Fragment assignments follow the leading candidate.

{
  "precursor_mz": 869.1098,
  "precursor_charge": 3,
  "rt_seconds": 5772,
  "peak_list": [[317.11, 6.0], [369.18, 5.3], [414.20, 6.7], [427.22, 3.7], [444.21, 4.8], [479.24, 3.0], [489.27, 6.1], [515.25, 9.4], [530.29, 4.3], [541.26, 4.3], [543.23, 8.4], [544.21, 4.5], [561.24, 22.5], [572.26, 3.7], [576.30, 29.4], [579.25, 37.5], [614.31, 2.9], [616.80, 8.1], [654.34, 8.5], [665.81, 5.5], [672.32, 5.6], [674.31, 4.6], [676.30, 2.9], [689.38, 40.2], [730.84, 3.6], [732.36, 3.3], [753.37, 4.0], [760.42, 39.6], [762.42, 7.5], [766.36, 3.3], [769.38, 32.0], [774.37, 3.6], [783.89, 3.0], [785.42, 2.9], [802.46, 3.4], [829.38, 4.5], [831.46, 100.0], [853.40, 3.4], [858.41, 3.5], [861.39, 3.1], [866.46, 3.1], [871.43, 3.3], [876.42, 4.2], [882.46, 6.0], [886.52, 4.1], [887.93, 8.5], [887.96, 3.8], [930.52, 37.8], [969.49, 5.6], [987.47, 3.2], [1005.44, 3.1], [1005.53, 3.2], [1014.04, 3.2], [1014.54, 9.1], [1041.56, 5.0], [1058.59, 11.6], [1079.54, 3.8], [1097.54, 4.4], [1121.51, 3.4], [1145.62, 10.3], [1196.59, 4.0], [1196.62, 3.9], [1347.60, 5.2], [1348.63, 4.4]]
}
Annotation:
831.46: y8
689.38: y6
760.42: y7
930.52: y9
579.25: b6
576.30: y5
561.24: b6-H2O
1058.59: y10
1145.62: y11
515.25: b6-CH4SO
654.34: internal PSLENL
414.20: b5-H2O
489.27: y4
317.11: internal SND
1347.60: b13
1041.56: y10-NH3
444.21: internal SLEN
541.26: internal PSLEN
876.42: b9
427.22: internal PSLE
858.41: b9-H2O
1005.53: y19-NH3++
1014.04: y19++
676.30: b7
Possible sequences:
1) SSGSLM[+15.9949]PSLENLDLSQVAAISNDLK (99%)
Modifications: oxidation on M6 | Molecular formula: C109H185N29O42S | Calculated mass: 2604.2953 Da | Bond coverage: 12 of 24 | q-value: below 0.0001 | Species: Homo sapiens | Measured neutral mass: 2604.308 Da | Order not fixed by the main ion series: S1-M6, S8-L9, E10-D13, N22-K25

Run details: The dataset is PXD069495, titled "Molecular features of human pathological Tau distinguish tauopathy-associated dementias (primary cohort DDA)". The sample was sourced from Homo sapiens. Experimental condition: material: cerebral cortex; clinical group: Alzheimer disease; extract: sarkosyl-insoluble fraction. Enzyme: trypsin. Data were collected on timsTOF Pro.